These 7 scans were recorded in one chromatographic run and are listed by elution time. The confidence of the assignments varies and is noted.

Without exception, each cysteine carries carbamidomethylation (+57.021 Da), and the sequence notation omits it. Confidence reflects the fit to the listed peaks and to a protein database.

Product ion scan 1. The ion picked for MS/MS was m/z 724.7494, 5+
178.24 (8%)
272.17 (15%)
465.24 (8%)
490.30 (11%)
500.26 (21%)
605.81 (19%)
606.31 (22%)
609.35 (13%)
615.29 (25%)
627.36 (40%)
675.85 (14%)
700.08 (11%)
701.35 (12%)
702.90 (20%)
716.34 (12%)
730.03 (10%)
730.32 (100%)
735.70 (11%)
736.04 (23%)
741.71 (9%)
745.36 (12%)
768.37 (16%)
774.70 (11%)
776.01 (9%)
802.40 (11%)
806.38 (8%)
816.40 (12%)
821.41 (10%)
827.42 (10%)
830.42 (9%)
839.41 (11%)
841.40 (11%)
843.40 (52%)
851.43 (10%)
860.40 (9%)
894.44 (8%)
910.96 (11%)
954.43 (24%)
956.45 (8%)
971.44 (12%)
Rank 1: SS(+79.97)PSKHQPPPIRNLHQSNFSLSGAQIDDNNPR selected as M+1, very low, 25%; S(+79.97)SPSKHQPPPIRNLHQSNFSLSGAQIDDNNPR selected as M+1, very low, 10%; SSPS(+79.97)KHQPPPIRNLHQSNFSLSGAQIDDNNPR selected as M+1, very low, 5%; anything else, low, 60%
Measured neutral mass: 3618.711 Da (M+1 peak)
Peak identities for the first candidate: y2 at 272.17, y4 at 500.26, y5 at 615.29, y6 at 730.32, b13-NH3^2+ at 745.36, y7 at 843.40, y8-NH3 at 954.43

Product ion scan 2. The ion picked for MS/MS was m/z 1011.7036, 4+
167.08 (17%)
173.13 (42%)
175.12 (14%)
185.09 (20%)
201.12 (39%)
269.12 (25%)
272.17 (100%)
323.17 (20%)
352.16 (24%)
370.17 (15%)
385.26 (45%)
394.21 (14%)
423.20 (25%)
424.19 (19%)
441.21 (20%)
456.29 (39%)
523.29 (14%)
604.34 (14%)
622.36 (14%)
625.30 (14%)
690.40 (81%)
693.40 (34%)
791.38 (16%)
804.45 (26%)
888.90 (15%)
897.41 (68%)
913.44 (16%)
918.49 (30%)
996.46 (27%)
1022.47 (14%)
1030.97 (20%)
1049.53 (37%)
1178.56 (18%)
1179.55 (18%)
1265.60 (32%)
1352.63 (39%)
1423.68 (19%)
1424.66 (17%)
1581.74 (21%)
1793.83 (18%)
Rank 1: TVVGPSVAPGNTAPS(+79.97)PSSPTS(+79.97)PTPDGTASSEMNNPHAIPR selected as M+1, very low, 30%; TVVGPSVAPGNTAPSPSS(+79.97)PTS(+79.97)PTPDGTASSEMNNPHAIPR selected as M+1, very low, 25%; TVVGPSVAPGNT(+79.97)APSPSSPTS(+79.97)PTPDGTASSEMNNPHAIPR selected as M+1, very low, 5%; TVVGPSVAPGNTAPSPS(+79.97)SPTS(+79.97)PTPDGTASSEMNNPHAIPR selected as M+1, very low, 5%; anything else, very low, 35%
Measured neutral mass: 4042.785 Da (M+1 peak)
Peak identities for the first candidate: int(PS-H2O) at 167.08, a2 at 173.13, y1 at 175.12, int(PS) at 185.09, b2 at 201.12, int(PGN) at 269.12, y2 at 272.17, int(PGNT) at 370.17, y3 at 385.26, y7-NH3^2+ at 394.21, int(PGNTA) at 441.21, y4 at 456.29, b6-H2O at 523.29, b7-H2O at 622.36, y6 at 690.40, b8-H2O at 693.40, y15^2+ at 791.38, y7 at 804.45, y17-NH3^2+ at 888.90, y17^2+ at 897.41, y8 at 918.49, y19^2+ at 996.46, y20-H3PO4^2+ at 1030.97, y9 at 1049.53, y10 at 1178.56, y11 at 1265.60, y12 at 1352.63, y13 at 1423.68, y15 at 1581.74, y17 at 1793.83

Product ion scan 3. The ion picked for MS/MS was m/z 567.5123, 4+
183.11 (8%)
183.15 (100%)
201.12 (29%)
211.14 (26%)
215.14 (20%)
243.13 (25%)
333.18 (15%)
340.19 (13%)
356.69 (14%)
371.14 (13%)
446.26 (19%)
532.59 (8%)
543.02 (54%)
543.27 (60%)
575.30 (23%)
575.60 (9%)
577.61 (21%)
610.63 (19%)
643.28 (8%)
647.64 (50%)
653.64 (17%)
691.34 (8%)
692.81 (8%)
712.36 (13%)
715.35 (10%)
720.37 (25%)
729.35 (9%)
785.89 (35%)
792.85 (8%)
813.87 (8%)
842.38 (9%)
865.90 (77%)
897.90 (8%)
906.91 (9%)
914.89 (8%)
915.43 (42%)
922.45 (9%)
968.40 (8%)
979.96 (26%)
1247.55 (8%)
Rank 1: PIEVCMYREPS(+79.97)LHEIGEK, very high, 99%
PTMs: phosphorylation on S11
Theoretical neutral mass: 2266.0163 Da
Share of listed intensity explained: 70%
Cleavages seen: 7 of 17
Measured neutral mass: 2266.020 Da
Residues the ladder does not order: P1-I2, C5-L12, G16-K18
Peak identities: a2 at 183.15, b2 at 211.14, int(IE-CO) at 215.14, int(IE) at 243.13, y3 at 333.18, b3 at 340.19, y6^2+ at 356.69, y4 at 446.26, precursor-H3PO4^4+ at 543.02, precursor-H3PO4^4+ M+1 at 543.27, y5 at 575.30, y15^3+ at 643.28, y6 at 712.36, y12-H3PO4^2+ at 720.37, b12-H3PO4^2+ at 729.35, y13-H3PO4^2+ at 785.89, y14-H3PO4^2+ at 865.90, y14^2+ at 914.89, y15-H3PO4^2+ at 915.43, y16-H3PO4^2+ at 979.96

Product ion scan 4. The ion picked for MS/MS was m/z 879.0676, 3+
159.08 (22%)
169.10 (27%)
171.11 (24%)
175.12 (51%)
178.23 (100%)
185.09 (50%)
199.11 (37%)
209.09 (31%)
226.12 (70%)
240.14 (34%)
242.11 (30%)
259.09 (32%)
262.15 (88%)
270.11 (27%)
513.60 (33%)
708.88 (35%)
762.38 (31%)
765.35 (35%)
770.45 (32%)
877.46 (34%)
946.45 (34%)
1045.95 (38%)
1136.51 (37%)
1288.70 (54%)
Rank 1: unknown
Measured neutral mass: 2634.181 Da

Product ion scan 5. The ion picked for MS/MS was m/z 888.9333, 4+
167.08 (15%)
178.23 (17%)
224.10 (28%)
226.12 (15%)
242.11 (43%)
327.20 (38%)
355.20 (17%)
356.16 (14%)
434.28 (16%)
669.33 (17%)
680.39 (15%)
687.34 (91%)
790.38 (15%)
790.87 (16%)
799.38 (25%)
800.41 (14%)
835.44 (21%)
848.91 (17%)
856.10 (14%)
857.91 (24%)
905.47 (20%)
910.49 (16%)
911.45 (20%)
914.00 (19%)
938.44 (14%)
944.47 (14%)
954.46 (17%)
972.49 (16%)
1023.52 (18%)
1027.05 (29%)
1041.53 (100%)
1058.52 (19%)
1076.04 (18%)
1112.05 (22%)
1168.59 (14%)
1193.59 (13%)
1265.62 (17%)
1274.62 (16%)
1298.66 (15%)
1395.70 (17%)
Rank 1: RLNNLS(+79.97)PASHLASSS(+79.97)PPPGLPSGLPSGLPSGSPSR selected as M+1, very low, 25%; RLNNLS(+79.97)PAS(+79.97)HLASSSPPPGLPSGLPSGLPSGSPSR selected as M+1, very low, 15%; RLNNLS(+79.97)PASHLAS(+79.97)SSPPPGLPSGLPSGLPSGSPSR selected as M+1, very low, 10%; RLNNLS(+79.97)PASHLASS(+79.97)SPPPGLPSGLPSGLPSGSPSR selected as M+1, very low, 5%; anything else, low, 45%
Measured neutral mass: 3551.704 Da (M+1 peak)
Peak identities for the first candidate: int(PSG-H2O) at 224.10, int(PSG) at 242.11, y7-H2O at 669.33, b6-H3PO4 at 680.39, y7 at 687.34, b15-H3PO4^2+ at 799.38, y8 at 800.41, y10 at 944.47, y11-H2O at 1023.52, y11 at 1041.53, b11-H2O at 1265.62, y14 at 1298.66, y15 at 1395.70

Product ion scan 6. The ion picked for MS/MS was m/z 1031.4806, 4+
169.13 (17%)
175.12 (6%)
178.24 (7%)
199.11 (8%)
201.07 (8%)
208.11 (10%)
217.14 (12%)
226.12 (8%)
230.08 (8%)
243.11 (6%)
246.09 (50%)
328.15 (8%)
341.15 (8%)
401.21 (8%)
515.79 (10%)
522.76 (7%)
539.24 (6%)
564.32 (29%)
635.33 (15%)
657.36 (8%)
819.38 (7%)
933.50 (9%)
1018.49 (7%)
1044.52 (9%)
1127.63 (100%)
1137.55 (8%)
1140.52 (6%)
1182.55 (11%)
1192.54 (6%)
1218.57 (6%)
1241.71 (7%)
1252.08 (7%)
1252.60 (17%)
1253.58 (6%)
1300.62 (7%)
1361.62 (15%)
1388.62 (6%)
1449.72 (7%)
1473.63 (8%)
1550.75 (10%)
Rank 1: IMNQASEFYLASS(+79.97)PPSGSFMDDSAMHIPPGLKPHPER selected as M+1, very low, 30%; IMNQAS(+79.97)EFYLASSPPSGSFMDDSAMHIPPGLKPHPER selected as M+1, very low, 10%; IMNQASEFY(+79.97)LASSPPSGSFMDDSAMHIPPGLKPHPER selected as M+1, very low, 10%; IMNQASEFYLAS(+79.97)SPPSGSFMDDSAMHIPPGLKPHPER selected as M+1, very low, 5%; anything else, low, 45%
Measured neutral mass: 4121.893 Da (M+1 peak)
Peak identities for the first candidate: y1 at 175.12, a2 at 217.14, y3 at 401.21, y9^2+ at 515.79, y10^2+ at 564.32, y5 at 635.33, y10 at 1127.63, y24^2+ at 1300.62

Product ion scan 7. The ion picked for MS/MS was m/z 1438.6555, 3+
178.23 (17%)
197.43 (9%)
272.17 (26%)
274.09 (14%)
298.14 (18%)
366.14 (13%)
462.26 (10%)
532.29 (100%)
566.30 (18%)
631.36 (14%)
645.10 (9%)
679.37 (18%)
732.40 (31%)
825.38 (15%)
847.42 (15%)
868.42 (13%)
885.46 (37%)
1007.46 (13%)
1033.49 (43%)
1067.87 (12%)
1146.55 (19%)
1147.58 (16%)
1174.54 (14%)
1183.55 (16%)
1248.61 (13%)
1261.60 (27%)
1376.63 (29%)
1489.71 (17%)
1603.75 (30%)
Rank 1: DSILHLHS(+79.97)PTQVDSGITDN(+0.98)GGGTLDVNIDDIGEDTVPYPR, moderate, 75%; DSILHLHS(+79.97)PTQVDSGITDNGGGTLDVNIDDIGEDTVPYPR selected as M+1, very low, 5%; anything else, very low, 20%
Measured neutral mass: 4312.945 Da
Peak identities for the first candidate: y2 at 272.17, b3-H2O at 298.14, y4 at 532.29, b5 at 566.30, y5 at 631.36, b6 at 679.37, y6 at 732.40, b15-H2O^2+ at 825.38, y7 at 847.42, b8-H3PO4 at 885.46, b19-H3PO4^2+ at 1007.46, y9 at 1033.49, y11 at 1261.60, y12 at 1376.63, y13 at 1489.71, y14 at 1603.75

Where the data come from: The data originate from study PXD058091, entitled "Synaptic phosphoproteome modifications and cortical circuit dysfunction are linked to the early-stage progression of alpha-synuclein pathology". Species sampled: Mus musculus. Sample details: strain: C57; material: sensorimotor cortex homogenate; treatment: alpha-synuclein preformed fibrils; time: 3 months post-injection; extract: phosphopeptide enrichment (PolyMAC). The proteins had been digested by trypsin. Mass spectrometer: Orbitrap Fusion Lumos. Fragmentation method: HCD.